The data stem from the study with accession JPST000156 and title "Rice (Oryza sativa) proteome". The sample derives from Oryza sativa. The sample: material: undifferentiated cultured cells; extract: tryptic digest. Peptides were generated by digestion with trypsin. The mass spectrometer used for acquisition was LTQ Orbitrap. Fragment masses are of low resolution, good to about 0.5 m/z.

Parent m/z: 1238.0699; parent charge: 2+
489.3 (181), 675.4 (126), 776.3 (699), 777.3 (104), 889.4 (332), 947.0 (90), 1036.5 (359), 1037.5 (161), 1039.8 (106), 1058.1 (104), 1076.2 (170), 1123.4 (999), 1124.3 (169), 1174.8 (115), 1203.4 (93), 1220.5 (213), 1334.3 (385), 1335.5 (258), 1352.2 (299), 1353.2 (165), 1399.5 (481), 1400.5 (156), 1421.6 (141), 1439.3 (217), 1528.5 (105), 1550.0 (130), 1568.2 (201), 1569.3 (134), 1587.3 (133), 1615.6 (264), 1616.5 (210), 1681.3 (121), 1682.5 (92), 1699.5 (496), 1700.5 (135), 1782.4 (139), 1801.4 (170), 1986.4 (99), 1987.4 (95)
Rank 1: ETIQEC(+57.02)VSEYISFITGEANER - 0.90
PTMs: carbamidomethylation on C6
Molecular formula: C105H163N27O40S
Calculated mass: 2474.1271 Da
Backbone bonds with an ion: 9 of 20
Neutral mass: 2474.125 Da
Stretches of unproven order: E1-V7, Y10-I11, G16-E17, A18-R21
Annotated peaks: 489.3: y4, 675.4: y6, 776.3: y7, 777.3: y7+i, 889.4: y8, 947.0: b8, 1036.5: y9, 1037.5: y9+i, 1058.1: b9-18, 1076.2: b9, 1123.4: y10, 1124.3: y10+i, 1334.3: b11-18, 1352.2: b11, 1353.2: b11+i, 1399.5: y12, 1400.5: y12+i, 1421.6: b12-18, 1439.3: b12, 1528.5: y13, 1615.6: y14, 1616.5: y14+i, 1699.5: b14, 1700.5: b14+i